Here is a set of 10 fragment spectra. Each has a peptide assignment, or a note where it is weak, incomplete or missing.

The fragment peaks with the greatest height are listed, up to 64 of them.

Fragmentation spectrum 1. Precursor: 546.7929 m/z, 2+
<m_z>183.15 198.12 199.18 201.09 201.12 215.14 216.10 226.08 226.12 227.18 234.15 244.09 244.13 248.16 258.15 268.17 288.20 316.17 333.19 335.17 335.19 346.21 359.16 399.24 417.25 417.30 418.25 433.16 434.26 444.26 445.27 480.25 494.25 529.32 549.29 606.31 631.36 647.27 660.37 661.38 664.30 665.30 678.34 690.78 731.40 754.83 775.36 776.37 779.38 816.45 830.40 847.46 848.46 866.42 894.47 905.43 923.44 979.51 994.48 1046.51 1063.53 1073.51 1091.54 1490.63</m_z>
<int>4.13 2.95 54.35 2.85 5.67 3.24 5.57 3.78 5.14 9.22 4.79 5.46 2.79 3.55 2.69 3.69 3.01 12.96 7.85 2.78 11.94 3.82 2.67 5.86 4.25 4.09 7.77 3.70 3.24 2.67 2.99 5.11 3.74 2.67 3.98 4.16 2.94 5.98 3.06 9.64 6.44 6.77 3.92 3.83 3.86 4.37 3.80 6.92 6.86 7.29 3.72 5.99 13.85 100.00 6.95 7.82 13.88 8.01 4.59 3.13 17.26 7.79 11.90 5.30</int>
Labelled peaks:
y2	234.15
y3	335.19
y4	434.26
y5	549.29
y6	678.34
y7	779.38
y8	866.42
y9	979.51
b2	227.18
a2	199.18
int. IS	201.12
int. STED	433.16
Sequence: LISTEDVTSK
Confidence in the match: very high

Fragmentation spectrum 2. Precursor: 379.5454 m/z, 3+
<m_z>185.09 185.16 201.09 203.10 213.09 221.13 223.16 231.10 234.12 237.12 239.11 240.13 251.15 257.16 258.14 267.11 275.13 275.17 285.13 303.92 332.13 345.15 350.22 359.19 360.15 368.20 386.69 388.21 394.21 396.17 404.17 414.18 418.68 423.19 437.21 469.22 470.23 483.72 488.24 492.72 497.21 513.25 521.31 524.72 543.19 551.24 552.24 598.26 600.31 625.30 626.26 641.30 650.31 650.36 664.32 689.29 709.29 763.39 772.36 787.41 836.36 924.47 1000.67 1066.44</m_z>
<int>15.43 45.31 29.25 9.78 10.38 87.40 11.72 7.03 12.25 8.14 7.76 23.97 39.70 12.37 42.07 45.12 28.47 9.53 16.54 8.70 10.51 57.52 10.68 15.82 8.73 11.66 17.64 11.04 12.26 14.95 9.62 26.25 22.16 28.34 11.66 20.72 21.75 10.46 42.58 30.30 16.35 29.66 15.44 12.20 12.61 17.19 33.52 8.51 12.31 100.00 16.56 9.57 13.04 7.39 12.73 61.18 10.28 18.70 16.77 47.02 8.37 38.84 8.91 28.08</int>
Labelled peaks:
y2	275.17
y4	521.31
y5	650.36
y6	787.41
y6(2+)	394.21
y7	924.47
b3	350.22
b6	763.39
y2-H2O	257.16
y2-NH3	258.14
a2	185.16
Sequence: VLHHEFVQK
Confidence in the match: very high

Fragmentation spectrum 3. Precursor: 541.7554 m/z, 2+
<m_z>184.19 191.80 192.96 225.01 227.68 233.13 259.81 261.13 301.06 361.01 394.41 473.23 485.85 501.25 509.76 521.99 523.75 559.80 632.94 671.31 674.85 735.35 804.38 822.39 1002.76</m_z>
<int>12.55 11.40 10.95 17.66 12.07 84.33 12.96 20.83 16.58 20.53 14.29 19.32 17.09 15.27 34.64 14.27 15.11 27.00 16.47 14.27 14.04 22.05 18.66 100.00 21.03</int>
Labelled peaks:
y6	735.35
y7	822.39
b2	261.13
y7-H2O	804.38
a2	233.13
parent-CH4SO(2+)	509.76
Sequence: M[Oxidation]LSTDDKEK
Confidence in the match: high

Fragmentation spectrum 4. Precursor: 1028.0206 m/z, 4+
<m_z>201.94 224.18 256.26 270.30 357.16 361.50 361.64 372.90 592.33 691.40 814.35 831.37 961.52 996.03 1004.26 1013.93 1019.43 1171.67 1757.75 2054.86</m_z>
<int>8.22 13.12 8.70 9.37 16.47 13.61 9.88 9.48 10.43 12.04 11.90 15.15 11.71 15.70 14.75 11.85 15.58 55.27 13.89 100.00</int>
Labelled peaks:
y6	592.33
y7	691.40
y10	961.52
y12	1171.67
b8	831.37
b8-NH3	814.35
int. PMQ	357.16
Sequence: DTLNAMNAPLQGYPTELFPMQLYTLDPLGNVVGVTSTK
Confidence in the match: low

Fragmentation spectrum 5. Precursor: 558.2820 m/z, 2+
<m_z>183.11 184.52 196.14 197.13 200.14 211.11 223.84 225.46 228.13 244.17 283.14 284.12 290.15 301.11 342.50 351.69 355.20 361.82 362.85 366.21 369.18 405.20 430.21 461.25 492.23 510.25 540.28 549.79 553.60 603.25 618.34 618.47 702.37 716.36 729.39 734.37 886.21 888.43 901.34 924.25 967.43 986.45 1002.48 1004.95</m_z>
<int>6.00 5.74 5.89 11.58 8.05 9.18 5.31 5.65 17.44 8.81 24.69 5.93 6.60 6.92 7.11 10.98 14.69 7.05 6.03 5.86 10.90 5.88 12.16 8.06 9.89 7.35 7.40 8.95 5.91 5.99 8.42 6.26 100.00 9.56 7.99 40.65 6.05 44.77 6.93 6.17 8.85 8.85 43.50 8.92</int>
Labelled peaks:
y3	405.20
y4	492.23
y6	702.37
y6(2+)	351.69
y8	888.43
y9	1002.48
b2	228.13
b2-NH3	211.11
a2	200.14
int. GEP	284.12
int. NGE	301.11
Sequence: INGEPISEEK
Confidence in the match: very high

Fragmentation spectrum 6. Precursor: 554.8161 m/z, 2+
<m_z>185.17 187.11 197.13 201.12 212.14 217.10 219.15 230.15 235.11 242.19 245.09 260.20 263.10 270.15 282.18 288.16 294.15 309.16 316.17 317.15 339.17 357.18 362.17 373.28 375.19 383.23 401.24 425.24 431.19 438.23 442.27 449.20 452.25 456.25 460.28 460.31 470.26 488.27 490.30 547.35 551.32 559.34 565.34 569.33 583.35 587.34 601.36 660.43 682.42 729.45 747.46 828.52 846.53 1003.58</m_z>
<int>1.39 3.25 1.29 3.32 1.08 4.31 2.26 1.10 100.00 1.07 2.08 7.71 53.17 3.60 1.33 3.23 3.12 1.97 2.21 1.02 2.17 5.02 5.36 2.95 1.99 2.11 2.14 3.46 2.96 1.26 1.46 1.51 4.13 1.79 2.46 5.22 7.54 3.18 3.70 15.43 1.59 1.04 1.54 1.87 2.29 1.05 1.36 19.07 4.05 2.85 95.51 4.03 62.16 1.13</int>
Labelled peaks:
y2	260.20
y3	373.28
y4	460.31
y5	547.35
y6	660.43
y7	747.46
y8	846.53
b2	263.10
b3	362.17
b4	449.20
y2-H2O	242.19
y7-H2O	729.45
y8-H2O	828.52
b2-H2O	245.09
b4-H2O	431.19
a2	235.11
int. VS	187.11
int. SL	201.12
int. SLS-H2O	270.15
int. SLS	288.16
int. SLSS	375.19
int. LSSI	401.24
Sequence: DFVSLSSILK
Confidence in the match: very high

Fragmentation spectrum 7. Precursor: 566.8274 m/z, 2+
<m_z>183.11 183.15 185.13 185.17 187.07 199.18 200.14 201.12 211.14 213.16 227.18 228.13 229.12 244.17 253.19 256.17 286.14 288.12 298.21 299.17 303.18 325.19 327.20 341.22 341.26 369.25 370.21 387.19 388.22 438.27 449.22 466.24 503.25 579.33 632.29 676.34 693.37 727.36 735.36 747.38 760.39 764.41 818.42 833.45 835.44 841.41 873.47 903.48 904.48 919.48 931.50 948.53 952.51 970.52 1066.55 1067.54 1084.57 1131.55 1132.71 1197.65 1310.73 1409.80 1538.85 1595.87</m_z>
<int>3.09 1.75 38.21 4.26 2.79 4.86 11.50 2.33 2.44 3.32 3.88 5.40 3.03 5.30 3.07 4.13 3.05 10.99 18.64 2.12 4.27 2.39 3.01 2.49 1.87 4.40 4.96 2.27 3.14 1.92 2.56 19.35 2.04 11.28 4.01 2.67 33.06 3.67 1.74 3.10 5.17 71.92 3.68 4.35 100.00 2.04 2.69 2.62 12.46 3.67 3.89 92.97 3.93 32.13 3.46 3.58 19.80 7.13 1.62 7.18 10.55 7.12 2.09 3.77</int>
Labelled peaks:
y2	303.18
y3	466.24
y4	579.33
y5	693.37
y6	764.41
y7	835.44
y8	948.53
b2	185.13
b3	298.21
b4	369.25
y3-NH3	449.22
y5-NH3	676.34
y6-NH3	747.38
y7-NH3	818.42
y8-NH3	931.50
a4	341.26
int. IL-CO	199.18
int. NI-CO	200.14
int. IL	227.18
int. NI	228.13
int. LAA	256.17
int. ANI	299.17
int. LAAN	370.21
Sequence: AILAANIYQR
Confidence in the match: very high

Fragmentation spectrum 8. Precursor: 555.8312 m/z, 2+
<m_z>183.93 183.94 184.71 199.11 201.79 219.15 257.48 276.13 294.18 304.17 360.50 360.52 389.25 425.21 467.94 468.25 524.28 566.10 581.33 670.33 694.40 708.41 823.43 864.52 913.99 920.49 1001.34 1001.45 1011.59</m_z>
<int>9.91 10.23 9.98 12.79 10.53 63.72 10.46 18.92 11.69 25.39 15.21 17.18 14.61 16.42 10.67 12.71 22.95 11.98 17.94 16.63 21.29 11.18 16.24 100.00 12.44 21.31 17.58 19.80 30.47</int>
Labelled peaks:
y2	294.18
y4	468.25
y5	581.33
y6	694.40
y8	864.52
y9	1011.59
b3	304.17
a2	219.15
Sequence: VFGLIISSFK
Confidence in the match: very high

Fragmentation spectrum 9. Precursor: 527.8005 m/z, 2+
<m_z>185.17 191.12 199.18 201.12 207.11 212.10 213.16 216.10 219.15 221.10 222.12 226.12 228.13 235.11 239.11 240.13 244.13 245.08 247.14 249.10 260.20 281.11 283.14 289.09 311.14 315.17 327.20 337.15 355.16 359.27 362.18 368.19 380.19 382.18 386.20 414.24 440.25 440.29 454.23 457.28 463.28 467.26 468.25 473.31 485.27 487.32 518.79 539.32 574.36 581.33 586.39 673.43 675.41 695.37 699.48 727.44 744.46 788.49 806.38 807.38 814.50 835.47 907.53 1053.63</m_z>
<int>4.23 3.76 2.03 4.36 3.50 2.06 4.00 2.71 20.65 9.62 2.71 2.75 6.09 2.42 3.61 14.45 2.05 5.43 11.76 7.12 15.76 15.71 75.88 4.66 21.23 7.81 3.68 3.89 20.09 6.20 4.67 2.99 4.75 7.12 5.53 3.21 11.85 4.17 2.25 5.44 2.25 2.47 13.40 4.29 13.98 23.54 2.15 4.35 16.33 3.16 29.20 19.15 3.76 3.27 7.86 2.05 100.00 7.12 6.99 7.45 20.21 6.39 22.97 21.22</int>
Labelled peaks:
y2	260.20
y3	359.27
y4	473.31
y5	574.36
y6	673.43
y7	744.46
y8	907.53
b2	311.14
b3	382.18
y7-NH3	727.44
a2	283.14
parent-H2O(2+)	518.79
int. VL-CO	185.17
int. VT	201.12
int. YA-CO	207.11
int. VL	213.16
int. TN	216.10
int. YA	235.11
int. VTN	315.17
int. NVL	327.20
int. AVTN	386.20
int. VTNV	414.24
Sequence: FYAVTNVLK
Confidence in the match: very high

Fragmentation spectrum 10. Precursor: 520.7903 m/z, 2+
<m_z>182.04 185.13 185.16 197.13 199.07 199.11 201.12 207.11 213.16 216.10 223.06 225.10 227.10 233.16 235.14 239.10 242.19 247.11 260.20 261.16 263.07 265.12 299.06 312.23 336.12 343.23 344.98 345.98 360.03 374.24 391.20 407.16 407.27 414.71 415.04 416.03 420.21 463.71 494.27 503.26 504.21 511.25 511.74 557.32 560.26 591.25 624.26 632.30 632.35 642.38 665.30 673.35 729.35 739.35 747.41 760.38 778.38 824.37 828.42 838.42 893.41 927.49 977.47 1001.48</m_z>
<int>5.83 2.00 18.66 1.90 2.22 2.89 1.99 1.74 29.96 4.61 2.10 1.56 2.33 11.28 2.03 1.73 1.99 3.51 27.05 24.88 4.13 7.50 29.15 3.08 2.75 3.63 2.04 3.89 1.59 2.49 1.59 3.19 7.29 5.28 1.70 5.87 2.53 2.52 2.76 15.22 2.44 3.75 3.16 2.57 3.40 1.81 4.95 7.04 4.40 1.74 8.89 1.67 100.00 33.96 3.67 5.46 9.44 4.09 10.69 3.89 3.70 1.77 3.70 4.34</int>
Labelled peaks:
y5	503.26
y6	632.30
y7	729.35
y8	828.42
y8(2+)	414.71
y9	927.49
b2	213.16
b3	312.23
a2	185.16
Sequence: IVVPEGSPSR
Confidence in the match: very high

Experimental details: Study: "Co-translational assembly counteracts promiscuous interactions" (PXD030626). The specimen is from Saccharomyces cerevisiae. The digesting enzyme was trypsin. The data come from Orbitrap Fusion Lumos. Charge deconvolution was applied to those fragments whose charge was readable.